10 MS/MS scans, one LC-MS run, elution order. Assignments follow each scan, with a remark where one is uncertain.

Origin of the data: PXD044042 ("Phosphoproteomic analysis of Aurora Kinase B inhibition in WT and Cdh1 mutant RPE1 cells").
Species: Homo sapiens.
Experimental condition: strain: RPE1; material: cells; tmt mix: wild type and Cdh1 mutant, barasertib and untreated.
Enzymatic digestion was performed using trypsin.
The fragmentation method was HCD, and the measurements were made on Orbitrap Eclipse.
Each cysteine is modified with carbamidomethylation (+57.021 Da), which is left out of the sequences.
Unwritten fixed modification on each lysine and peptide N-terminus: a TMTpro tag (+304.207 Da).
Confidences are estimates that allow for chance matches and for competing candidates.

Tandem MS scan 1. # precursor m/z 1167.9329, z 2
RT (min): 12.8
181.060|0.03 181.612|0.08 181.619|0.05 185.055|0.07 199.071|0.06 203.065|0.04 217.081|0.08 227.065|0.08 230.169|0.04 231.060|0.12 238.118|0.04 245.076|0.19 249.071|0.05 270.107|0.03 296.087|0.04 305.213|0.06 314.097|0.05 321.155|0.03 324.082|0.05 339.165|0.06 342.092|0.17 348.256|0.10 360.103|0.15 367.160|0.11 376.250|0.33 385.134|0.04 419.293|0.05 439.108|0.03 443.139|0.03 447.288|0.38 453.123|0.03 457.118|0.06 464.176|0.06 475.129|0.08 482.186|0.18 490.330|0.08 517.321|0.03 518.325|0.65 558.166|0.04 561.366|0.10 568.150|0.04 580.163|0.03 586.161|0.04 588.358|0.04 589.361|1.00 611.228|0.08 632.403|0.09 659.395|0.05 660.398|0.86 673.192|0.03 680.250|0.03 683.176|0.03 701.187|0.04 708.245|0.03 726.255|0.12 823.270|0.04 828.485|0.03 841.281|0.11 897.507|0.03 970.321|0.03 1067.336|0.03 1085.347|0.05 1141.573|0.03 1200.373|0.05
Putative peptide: unknown

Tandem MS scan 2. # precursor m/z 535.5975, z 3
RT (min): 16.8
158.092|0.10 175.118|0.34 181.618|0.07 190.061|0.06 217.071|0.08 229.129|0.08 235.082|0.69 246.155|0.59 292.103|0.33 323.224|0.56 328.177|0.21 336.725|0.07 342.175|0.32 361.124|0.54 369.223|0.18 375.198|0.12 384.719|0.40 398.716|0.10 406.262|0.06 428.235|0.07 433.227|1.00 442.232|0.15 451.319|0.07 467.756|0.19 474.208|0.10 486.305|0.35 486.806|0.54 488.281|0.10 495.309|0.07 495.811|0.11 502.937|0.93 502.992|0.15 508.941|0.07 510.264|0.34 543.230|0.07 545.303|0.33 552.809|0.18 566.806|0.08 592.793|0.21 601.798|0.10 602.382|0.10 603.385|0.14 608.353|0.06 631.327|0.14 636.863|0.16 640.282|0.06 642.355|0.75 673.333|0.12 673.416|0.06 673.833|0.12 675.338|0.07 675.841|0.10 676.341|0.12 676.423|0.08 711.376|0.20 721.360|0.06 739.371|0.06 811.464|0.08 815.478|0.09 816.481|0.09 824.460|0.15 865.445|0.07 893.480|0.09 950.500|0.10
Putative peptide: no confident match

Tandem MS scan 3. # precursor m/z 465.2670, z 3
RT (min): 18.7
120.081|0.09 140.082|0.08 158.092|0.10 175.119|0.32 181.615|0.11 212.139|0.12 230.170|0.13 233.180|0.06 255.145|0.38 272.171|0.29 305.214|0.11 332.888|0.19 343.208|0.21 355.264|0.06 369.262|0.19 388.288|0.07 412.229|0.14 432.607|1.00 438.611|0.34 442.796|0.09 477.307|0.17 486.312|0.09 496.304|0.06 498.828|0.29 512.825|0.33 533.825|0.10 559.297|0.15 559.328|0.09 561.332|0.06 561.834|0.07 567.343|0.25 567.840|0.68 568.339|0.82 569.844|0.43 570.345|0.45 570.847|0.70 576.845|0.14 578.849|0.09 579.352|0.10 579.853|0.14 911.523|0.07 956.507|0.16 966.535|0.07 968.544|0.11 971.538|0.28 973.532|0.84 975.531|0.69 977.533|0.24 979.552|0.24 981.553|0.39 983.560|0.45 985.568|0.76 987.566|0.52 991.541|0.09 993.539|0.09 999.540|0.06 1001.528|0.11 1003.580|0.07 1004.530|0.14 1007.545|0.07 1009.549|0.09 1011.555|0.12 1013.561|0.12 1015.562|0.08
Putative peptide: not identified

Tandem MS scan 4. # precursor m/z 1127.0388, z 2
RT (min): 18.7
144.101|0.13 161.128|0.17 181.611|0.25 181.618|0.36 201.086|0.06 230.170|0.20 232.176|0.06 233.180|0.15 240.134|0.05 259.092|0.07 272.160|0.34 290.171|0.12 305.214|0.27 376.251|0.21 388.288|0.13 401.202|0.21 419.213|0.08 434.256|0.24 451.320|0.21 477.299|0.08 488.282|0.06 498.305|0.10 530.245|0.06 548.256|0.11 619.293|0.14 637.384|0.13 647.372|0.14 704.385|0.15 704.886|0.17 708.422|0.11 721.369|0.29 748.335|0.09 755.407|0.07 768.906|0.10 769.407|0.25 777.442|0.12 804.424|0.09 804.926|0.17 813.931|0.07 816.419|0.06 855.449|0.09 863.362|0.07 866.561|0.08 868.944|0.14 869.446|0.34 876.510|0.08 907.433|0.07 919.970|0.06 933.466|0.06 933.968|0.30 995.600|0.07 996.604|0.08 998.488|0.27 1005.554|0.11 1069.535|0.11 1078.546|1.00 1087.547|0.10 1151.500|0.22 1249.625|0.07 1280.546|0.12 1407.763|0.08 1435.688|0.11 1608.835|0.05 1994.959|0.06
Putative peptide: no confident match

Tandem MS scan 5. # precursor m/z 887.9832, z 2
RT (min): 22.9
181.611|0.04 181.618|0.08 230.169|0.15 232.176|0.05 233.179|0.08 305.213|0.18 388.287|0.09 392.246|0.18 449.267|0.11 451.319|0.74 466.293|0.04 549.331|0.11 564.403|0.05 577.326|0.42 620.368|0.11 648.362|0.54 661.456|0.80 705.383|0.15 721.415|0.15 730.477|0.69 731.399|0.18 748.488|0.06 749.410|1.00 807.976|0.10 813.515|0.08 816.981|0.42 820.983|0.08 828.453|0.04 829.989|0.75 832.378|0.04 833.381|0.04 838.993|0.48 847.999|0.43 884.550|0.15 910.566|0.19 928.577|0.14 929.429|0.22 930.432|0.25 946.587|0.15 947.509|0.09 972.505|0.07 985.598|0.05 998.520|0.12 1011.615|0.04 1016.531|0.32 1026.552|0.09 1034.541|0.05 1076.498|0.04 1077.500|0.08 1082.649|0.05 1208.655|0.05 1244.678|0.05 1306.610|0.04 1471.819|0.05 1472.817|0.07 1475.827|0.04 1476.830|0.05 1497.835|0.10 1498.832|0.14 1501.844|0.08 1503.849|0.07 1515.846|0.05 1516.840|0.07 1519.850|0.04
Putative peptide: SGSGRPAAANAARER (0.35)
Annotation: 1026.552 y10, 392.246 b1, 449.267 b2, 749.410 b5, 1244.678 b11, 1471.819 b13, 731.399 b5-H2O, 828.453 b6-H2O, 305.213 tag ion, 1472.817 b13 M+1

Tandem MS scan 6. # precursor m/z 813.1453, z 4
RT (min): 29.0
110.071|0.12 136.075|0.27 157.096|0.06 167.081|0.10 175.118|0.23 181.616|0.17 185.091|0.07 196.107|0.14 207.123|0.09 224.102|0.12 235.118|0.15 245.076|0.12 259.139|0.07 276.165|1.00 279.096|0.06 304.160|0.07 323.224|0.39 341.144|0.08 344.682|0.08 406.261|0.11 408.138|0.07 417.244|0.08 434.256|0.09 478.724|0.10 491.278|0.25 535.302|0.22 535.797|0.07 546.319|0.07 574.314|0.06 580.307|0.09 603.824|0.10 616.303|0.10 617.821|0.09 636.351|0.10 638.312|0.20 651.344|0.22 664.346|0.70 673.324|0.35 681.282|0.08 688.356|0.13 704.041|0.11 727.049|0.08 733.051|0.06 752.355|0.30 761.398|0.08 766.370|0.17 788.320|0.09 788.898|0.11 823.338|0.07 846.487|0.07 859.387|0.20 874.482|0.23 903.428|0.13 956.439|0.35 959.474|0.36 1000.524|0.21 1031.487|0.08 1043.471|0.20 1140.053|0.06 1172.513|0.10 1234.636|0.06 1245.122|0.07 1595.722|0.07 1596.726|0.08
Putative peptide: unknown

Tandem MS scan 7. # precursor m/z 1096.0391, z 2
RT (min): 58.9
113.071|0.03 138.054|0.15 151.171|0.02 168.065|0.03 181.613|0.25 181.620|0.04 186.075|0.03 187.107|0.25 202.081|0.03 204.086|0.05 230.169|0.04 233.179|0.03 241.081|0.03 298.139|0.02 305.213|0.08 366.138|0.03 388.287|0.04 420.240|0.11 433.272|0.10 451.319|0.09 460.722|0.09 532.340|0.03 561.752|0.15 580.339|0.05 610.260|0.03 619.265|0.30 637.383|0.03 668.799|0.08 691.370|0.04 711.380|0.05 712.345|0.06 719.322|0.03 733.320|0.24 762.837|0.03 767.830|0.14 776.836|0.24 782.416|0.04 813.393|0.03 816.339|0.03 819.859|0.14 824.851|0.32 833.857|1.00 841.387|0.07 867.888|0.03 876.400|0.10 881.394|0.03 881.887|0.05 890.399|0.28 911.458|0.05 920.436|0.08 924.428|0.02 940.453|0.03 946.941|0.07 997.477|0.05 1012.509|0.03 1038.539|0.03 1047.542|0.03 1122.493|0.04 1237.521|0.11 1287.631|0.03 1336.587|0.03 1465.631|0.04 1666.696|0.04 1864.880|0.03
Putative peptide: none found

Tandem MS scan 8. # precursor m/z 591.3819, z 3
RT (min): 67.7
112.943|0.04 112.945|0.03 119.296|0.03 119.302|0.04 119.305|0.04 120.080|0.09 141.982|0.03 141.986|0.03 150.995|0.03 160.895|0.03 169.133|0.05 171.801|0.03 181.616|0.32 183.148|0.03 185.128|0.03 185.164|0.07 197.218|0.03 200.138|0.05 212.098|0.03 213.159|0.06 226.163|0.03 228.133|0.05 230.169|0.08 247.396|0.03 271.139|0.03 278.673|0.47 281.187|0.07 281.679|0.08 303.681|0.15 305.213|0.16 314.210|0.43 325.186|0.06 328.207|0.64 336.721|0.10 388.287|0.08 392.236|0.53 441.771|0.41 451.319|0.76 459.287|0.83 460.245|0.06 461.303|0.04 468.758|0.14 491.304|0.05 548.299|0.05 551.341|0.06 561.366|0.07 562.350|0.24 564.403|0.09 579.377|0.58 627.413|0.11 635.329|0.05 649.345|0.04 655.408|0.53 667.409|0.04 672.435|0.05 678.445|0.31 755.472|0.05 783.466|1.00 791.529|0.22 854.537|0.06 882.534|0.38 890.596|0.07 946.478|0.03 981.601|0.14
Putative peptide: PGPVQVVLVQK (0.90)
Elemental formula: C70[13C]14H144N16[15N]4O20 | Theoretical neutral mass: 1771.1217 Da
Annotation: 451.319 y1, 226.163 y1²⁺, 579.377 y2, 678.445 y3, 791.529 y4, 890.596 y5, 459.287 b2, 655.408 b4, 783.466 b5, 882.534 b6, 981.601 b7, 561.366 y2-H2O, 562.350 y2-NH3, 281.679 y2-NH3²⁺, 627.413 a4, 755.472 a5, 854.537 a6, 185.164 internal-VL-CO, 200.138 internal-VQ-CO, 213.159 internal-VL, 228.133 internal-VQ, 325.186 internal-PVQ, 305.213 tag ion

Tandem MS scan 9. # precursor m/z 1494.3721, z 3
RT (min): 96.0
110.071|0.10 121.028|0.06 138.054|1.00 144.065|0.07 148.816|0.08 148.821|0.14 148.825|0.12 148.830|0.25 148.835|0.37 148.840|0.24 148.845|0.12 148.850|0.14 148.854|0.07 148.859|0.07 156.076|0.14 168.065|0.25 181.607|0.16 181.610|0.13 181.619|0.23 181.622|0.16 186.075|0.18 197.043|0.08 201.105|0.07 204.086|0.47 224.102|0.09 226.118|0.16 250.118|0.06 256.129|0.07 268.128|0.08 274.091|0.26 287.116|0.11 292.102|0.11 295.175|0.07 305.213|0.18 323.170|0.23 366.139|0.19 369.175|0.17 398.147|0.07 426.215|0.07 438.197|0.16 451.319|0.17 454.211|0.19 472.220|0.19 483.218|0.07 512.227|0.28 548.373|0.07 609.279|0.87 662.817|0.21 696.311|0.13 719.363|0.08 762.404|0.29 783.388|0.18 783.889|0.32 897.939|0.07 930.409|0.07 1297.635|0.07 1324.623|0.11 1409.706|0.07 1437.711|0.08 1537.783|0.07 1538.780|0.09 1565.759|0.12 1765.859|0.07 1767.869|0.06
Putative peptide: MSPLECSECFGDQLLHRTYTWQLTLHSRPNY[+79.9663]TR (0.35); alternatively MS[+79.9663]PLECSECFGDQLLHRTYTWQLTLHSRPNYTR (0.10)
The site of the modification is ambiguous.
Annotation for the leading candidate: 1324.623 y10, 662.817 y10²⁺, 1437.711 y11, 719.363 y11²⁺, 1565.759 y12, 783.388 y12²⁺, 110.071 imm(H), 783.889 y12²⁺ M+1

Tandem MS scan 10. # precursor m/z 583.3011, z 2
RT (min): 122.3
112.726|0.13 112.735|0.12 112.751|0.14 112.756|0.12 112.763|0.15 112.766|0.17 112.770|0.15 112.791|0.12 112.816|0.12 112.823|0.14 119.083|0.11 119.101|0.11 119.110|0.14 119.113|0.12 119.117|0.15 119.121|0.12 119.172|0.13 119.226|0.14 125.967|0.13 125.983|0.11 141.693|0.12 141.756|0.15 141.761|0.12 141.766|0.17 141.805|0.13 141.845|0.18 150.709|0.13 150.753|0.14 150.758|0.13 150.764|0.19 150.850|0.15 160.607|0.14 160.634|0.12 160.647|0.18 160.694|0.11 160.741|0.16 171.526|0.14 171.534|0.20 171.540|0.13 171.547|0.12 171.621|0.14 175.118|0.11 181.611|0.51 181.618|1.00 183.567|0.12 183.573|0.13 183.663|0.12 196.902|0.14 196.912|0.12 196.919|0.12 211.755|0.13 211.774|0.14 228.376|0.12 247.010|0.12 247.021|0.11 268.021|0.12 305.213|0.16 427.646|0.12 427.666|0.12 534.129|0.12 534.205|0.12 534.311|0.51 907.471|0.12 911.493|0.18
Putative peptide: no confident match